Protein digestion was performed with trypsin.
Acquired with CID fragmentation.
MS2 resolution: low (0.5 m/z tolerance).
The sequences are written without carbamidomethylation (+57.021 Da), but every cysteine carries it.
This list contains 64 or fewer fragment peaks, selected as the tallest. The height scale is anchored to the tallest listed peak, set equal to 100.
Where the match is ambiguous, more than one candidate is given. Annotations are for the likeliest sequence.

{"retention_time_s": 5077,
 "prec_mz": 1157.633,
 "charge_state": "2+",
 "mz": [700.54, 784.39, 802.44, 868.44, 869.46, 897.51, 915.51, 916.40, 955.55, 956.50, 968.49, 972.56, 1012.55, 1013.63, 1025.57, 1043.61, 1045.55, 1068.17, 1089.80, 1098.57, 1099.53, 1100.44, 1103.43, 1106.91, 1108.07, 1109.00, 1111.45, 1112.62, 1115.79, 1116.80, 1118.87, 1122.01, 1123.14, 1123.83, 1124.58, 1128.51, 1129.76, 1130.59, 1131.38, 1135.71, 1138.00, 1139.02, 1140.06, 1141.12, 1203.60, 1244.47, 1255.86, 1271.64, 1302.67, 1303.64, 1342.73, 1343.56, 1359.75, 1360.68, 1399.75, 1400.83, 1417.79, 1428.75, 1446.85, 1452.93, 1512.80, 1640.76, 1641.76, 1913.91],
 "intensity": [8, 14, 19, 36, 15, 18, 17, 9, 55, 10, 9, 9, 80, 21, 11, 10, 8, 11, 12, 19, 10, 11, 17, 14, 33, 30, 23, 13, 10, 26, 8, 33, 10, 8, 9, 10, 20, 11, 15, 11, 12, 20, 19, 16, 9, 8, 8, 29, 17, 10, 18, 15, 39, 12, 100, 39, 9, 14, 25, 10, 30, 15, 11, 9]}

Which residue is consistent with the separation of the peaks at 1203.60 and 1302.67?
A residue mass of 99.07, that of valine (V), matches the observed gap of 99.07.

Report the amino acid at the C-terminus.
It is arginine (R).

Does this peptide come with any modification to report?
No modifications to list.

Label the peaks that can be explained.
700.54  y6 or y14++
784.39  b9-H2O
802.44  b9
868.44  y8
869.46  y8 M+1
897.51  b10-H2O
915.51  b10
916.40  b10 M+1
955.55  y9
956.50  y9 M+1
972.56  b11
1012.55  y10
1013.63  y10 M+1
1025.57  b12-H2O
1043.61  b12
1122.01  y23++
1203.60  b13
1271.64  y12
1302.67  b14
1303.64  b14 M+1
1342.73  y13
1343.56  y13 M+1
1359.75  b15
1360.68  b15 M+1
1399.75  y14
1400.83  y14 M+1
1428.75  b16-H2O
1446.85  b16
1512.80  y15
1640.76  y17
1641.76  y17 M+1
1913.91  b21

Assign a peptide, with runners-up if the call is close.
{"AFIGLTAGAIGACVGSPADLALIR": "firm"}